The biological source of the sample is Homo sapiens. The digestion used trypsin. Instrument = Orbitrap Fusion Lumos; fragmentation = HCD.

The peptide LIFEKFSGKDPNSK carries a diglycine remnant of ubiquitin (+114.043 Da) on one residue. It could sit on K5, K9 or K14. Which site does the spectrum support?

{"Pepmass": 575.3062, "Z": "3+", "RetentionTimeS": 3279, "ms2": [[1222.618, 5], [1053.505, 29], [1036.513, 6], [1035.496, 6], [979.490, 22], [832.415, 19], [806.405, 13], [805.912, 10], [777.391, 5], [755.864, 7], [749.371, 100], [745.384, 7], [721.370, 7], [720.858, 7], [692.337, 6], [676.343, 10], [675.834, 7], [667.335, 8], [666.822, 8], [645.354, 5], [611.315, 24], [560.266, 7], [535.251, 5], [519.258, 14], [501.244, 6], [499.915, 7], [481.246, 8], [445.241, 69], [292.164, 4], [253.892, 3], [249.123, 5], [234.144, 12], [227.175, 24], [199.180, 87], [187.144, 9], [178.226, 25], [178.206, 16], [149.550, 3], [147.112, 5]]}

The modification resides on K5; written in full, LIFEK[GG]FSGKDPNSK. A modification at K5 accounts for y7 at 745.384, y8 at 832.415 and y9 at 979.490, whereas one at K9 does not. The fragment evidence, y4 at 445.241, y8 at 832.415 and y9 at 979.490, agrees with K5 but not with K14.

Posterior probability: 0.99
Assignments: y1 (147.112); a2 (199.180); b2 (227.175); y2 (234.144); y4 (445.241); y12³⁺ (499.915); FEK[GG]-H2O internal (501.244); FEK[GG] internal (519.258); y5 (560.266); y10²⁺ (611.315); y11²⁺ (675.834); y7 (745.384); y12²⁺ (749.371); y13²⁺ (805.912); y8 (832.415); y9 (979.490)